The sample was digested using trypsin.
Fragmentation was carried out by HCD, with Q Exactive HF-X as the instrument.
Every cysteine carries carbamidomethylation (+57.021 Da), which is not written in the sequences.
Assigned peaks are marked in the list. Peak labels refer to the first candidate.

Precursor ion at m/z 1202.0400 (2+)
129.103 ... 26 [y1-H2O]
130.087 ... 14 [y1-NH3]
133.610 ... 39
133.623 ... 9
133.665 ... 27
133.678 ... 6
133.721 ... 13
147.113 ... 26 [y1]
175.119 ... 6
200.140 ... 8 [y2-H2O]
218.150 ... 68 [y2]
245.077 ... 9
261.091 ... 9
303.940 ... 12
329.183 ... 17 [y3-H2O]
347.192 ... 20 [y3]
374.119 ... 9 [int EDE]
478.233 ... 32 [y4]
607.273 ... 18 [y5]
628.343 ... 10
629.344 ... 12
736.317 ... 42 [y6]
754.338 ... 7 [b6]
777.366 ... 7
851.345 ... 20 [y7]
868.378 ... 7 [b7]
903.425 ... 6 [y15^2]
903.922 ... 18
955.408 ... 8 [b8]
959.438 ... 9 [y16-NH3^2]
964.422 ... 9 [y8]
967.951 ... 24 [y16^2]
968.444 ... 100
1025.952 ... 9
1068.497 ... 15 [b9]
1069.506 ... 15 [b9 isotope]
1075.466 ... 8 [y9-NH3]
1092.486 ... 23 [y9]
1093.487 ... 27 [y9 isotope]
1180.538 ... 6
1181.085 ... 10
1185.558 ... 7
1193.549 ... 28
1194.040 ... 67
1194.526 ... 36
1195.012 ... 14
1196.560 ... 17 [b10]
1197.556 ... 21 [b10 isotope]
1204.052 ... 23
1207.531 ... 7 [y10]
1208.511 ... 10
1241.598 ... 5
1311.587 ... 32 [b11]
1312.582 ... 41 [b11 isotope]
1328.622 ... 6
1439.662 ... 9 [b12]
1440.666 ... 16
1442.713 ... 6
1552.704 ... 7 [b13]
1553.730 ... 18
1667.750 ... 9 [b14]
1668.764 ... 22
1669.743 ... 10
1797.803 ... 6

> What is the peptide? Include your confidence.
[Gln->pyro-Glu]-QLEDERNSLQDQLDEEMEAK 99%